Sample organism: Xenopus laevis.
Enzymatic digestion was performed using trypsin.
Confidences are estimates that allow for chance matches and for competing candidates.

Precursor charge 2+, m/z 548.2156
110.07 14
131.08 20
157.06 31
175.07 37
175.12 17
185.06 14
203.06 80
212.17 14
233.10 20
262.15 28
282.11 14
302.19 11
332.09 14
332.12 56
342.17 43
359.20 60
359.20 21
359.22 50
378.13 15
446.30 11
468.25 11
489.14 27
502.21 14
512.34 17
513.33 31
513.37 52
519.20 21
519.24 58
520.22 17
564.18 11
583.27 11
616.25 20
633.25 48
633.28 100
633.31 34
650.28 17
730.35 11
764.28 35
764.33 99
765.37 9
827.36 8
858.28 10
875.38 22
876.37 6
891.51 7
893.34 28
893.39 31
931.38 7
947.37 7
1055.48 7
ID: SDEMNC(+57.02)PSR
Confidence: high, 99%
Modifications: carbamidomethylation on C6
Chemical formula: C40H66N14O18S2
Theoretical neutral mass: 1094.4121 Da
Intensity explained: 48%
Cleavages seen: 7 of 8
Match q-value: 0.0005
Protein: Very low-density lipoprotein receptor isoform X1 (vldlr.L, A0A1L8HY46)
Precursor neutral mass: 1094.417 Da
Assigned peaks:
110.07 14 ?
131.08 20 ?
157.06 31 ?
175.07 37 a2
175.12 17 y1
185.06 14 b2-18
203.06 80 b2
212.17 14 ?
233.10 20 ?
262.15 28 y2
282.11 14 ?
302.19 11 ?
332.09 14 ?
332.12 56 b3
342.17 43 y3-17
359.20 60 ?
359.20 21 y3
359.22 50 ?
378.13 15 ?
446.30 11 ?
468.25 11 ?
489.14 27 ?
502.21 14 y4-17
512.34 17 ?
513.33 31 ?
513.37 52 ?
519.20 21 ?
519.24 58 y4
520.22 17 ?
564.18 11 ?
583.27 11 ?
616.25 20 y5-17
633.25 48 ?
633.28 100 y5
633.31 34 ?
650.28 17 ?
730.35 11 ?
764.28 35 ?
764.33 99 y6
765.37 9 ?
827.36 8 ?
858.28 10 ?
875.38 22 y7-18
876.37 6 y7-17
891.51 7 ?
893.34 28 y7
893.39 31 ?
931.38 7 ?
947.37 7 ?
1055.48 7 ?